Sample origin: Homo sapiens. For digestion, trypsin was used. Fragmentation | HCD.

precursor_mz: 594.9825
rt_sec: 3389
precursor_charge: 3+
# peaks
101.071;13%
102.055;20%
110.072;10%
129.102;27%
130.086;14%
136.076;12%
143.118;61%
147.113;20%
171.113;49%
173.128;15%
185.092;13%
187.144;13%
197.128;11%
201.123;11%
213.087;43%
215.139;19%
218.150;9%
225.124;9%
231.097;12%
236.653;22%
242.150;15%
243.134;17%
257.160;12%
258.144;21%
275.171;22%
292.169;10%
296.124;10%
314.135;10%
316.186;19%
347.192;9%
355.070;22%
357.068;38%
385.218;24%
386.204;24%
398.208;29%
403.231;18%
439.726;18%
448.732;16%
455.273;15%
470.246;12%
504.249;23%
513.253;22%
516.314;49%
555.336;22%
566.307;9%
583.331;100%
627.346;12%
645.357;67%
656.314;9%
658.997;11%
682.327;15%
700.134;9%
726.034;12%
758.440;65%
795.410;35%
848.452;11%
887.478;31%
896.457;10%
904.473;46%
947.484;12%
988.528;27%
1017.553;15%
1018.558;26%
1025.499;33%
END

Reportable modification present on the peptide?
The answer is no.

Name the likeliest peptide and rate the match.
1. LGRQQPDTELEIQQK (prob. 99%)

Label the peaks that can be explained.
101.071 = imm. Q | 102.055 = imm. E | 129.102 = y1-18 | 130.086 = y1-17 | 143.118 = a2 | 147.113 = y1 | 171.113 = b2 | 185.092 = internal PD-28 | 213.087 = internal PD | 215.139 = internal EL-28 | 225.124 = internal EL-18 | 231.097 = internal TE | 242.150 = internal IQ | 243.134 = internal EL | 257.160 = y2-18 | 258.144 = y2-17 | 275.171 = y2 | 292.169 = b5^2 | 296.124 = internal PDT-18 | 314.135 = internal PDT | 385.218 = y3-18 | 386.204 = y3-17 | 398.208 = b7^2 | 403.231 = y3 | 439.726 = b8-18^2 | 448.732 = b8^2 | 455.273 = b4 | 470.246 = internal GRQQ | 504.249 = b9-18^2 | 513.253 = b9^2 | 516.314 = y4 | 555.336 = a5 | 566.307 = b5-17 | 583.331 = b5 | 627.346 = y5-18 | 645.357 = y5 | 758.440 = y6 | 795.410 = b7 | 887.478 = y7 | 896.457 = b8 | 988.528 = y8 | 1025.499 = b9

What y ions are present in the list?
y1, y2, y3, y4, y5, y6, y7 and y8.

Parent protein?
Isoleucine--tRNA ligase, mitochondrial (IARS2, Q9NSE4), residues 76 to 90.

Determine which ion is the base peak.
At m/z 583.331: b5, corresponding to the first 5 residues (LGRQQ), charge 1+.

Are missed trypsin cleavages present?
1 left uncut: after R3.